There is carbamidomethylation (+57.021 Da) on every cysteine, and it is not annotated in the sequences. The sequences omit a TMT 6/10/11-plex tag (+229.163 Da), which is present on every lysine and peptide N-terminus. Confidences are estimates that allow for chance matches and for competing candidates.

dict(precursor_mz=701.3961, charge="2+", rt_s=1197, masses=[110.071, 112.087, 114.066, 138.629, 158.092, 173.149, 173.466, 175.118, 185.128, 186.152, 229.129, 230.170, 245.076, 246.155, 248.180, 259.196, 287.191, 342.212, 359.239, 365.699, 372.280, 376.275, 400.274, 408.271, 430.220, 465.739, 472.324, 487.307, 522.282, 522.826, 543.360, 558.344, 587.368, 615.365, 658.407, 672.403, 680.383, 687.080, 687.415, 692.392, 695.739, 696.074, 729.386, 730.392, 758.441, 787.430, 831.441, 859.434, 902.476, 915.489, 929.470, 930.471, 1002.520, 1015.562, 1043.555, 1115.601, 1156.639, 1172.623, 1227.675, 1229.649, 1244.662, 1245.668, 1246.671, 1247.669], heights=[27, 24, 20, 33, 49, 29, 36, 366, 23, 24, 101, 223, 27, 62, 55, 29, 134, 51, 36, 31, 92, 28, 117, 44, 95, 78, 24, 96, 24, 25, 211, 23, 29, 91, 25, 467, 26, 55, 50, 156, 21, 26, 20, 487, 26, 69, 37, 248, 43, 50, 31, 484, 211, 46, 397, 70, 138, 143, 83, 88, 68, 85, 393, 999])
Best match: GLSQDEALIAR - confident, 99%
PTMs: only the fixed ones; Matched intensity: 65%; Bond coverage: 10 of 10; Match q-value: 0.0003; Source protein: Peptidase A1 domain-containing protein (CTHT_0021410, G0S3I8); Residues: 458-468; Organism: Chaetomium thermophilum; Observed mass: 1400.778 Da; Order not shown by the fragments: none
Assignments: {"175.12": "y1", "246.16": "y2", "359.24": "y3", "472.32": "y4", "543.36": "y5", "672.40": "y6", "787.43": "y7", "915.49": "y8", "1002.52": "y9", "1115.60": "y10", "287.19": "b1", "400.27": "b2", "487.31": "b3", "615.37": "b4", "730.39": "b5", "859.43": "b6", "930.47": "b7", "1043.56": "b8", "1156.64": "b9", "1227.68": "b10", "158.09": "y1-NH3", "229.13": "y2-NH3", "342.21": "y3-NH3", "259.20": "a1", "372.28": "a2", "587.37": "a4", "831.44": "a6", "902.48": "a7", "1015.56": "a8", "692.39": "parent-H2O²⁺", "185.13": "int. AL", "245.08": "int. DE", "112.09": "imm(R-NH3)", "230.17": "whole tag"}

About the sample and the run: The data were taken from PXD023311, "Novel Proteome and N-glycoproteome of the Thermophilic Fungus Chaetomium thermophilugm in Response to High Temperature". The sample originates from Thermochaetoides thermophila. Sample conditions: strain: CGMCC 3.17990; material: mycelium; medium: CCM medium; time: 3 days growth; temperature: 30, 50 and 55 °C mixed in one TMT set; fraction: 11. Protease: trypsin. MS instrument: Q Exactive Plus | fragmentation: HCD.